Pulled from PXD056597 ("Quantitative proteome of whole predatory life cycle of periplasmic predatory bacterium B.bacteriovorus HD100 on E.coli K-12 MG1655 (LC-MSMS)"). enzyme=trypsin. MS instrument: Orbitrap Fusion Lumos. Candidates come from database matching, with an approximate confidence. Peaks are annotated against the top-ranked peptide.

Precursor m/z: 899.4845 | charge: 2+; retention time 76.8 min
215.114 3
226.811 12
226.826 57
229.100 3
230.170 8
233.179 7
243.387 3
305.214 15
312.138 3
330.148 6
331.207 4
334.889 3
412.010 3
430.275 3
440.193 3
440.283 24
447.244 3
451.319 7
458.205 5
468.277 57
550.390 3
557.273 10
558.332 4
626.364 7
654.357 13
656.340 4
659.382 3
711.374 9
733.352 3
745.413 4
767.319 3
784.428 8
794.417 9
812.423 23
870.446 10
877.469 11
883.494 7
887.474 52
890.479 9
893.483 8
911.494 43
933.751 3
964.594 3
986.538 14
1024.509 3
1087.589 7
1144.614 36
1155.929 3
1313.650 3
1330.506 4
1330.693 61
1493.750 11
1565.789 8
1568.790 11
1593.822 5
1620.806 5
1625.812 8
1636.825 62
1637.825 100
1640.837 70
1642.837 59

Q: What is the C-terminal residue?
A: It is arginine (R).

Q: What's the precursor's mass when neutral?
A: Take the m/z, subtract 1.00728, multiply what remains by 2, and you get 1796.954 Da.

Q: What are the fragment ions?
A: 215.114 y2-NH3, 229.100 PM internal, 305.214 intact tag, 312.138 PMT-H2O internal, 330.148 PMT internal, 331.207 y3, 430.275 y4, 440.283 a1, 458.205 PMTQ internal, 468.277 b1, 557.273 PMTQV internal, 558.332 y5, 626.364 a2, 654.357 b2, 656.340 PMTQVV internal, 659.382 y6, 711.374 b3, 784.428 a4, 794.417 b4-H2O, 812.423 b4, 870.446 y8-NH3, 883.494 a5, 887.474 y8, 890.479 prec-H2O 2+, 893.483 b5-H2O, 911.494 b5, 986.538 y9, 1087.589 y10, 1144.614 y11, 1313.650 y12-NH3, 1330.693 y12

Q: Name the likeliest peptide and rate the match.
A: (+304.21)-YWGTVPMTQVVGR
ID confidence: secure

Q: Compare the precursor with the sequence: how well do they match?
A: Calculation gives m/z 899.4857, hence an error of -1.3 ppm.

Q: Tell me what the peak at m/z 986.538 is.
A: The peak at m/z 986.538 is assigned to y9, which represents the last 9 residues (VPMTQVVGR), charge 1+.